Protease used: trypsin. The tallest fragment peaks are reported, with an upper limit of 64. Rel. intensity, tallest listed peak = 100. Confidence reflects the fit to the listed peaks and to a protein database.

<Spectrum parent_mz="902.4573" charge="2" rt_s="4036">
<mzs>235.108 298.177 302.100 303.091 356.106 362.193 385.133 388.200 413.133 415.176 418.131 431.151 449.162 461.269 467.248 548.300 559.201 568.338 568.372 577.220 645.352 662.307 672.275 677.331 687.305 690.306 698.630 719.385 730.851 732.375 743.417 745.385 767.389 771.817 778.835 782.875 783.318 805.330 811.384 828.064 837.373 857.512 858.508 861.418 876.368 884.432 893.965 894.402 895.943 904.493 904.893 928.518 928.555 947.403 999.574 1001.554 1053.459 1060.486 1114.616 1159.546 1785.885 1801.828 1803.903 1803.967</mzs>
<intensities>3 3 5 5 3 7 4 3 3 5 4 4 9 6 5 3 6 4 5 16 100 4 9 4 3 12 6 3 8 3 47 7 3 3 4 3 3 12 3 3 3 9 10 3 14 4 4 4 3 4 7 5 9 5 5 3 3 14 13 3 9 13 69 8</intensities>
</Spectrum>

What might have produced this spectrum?
DGEFQLDAAIVPSVGASK (99%)

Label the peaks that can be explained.
645.352 y7, 1803.903 p, 577.220 b5, 876.368 b8, 1060.486 b10, 1114.616 y12, 690.306 b6, 805.330 b7, 449.162 b4, 857.512 y9, 461.269 y5, 302.100 b3, 947.403 b9, 999.574 y11, 662.307 a6, 431.151 b4-18, 548.300 y6, 1159.546 b11

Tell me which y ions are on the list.
y5, y6, y7, y9, y11 and y12.

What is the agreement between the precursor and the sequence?
The calculated value is m/z 902.4598, and the resulting error is -2.8 ppm.

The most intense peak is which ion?
The m/z 645.352 peak is y7, meaning the last 7 residues (PSVGASK), charge 1+.